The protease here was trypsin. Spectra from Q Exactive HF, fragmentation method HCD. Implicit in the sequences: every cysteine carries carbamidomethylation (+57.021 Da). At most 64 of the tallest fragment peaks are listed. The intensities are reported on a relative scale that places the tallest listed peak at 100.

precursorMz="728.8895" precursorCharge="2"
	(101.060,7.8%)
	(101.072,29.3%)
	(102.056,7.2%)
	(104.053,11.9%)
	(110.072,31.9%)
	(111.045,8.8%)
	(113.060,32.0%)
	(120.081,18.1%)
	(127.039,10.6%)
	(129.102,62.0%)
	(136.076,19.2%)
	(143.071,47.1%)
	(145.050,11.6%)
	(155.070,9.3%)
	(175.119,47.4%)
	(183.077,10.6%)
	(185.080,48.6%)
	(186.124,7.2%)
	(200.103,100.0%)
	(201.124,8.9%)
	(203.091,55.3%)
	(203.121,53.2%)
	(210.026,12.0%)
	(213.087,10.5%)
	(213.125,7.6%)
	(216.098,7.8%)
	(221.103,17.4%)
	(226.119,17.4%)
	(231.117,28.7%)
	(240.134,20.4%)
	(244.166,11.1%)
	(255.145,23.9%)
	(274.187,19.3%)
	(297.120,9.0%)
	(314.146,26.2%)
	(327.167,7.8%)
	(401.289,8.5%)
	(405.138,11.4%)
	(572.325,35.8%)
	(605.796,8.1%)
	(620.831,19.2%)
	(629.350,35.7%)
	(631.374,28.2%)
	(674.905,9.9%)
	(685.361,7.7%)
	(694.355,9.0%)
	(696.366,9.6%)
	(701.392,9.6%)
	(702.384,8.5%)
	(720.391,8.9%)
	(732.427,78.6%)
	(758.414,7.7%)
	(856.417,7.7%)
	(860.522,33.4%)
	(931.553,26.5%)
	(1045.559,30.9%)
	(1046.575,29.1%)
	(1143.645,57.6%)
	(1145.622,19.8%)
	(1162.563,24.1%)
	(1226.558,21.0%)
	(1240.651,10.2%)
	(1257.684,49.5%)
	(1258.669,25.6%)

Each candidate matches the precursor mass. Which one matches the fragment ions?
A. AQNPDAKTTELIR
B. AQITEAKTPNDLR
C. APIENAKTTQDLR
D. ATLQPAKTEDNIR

A

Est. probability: 99%
Interpreted peaks:
ion	m/z
Imm-Q	101.072
Imm-E	102.056
y1	175.119
b2-NH3	183.077
b2	200.103
internal PD	213.087
b3-NH3	297.120
b3	314.146
y3	401.289
y10 2+	572.325
y11-NH3 2+	620.831
y11 2+	629.350
y5	631.374
y6	732.427
y7	860.522
y8	931.553
y9	1046.575
y10	1143.645
y11-NH3	1240.651
y11	1257.684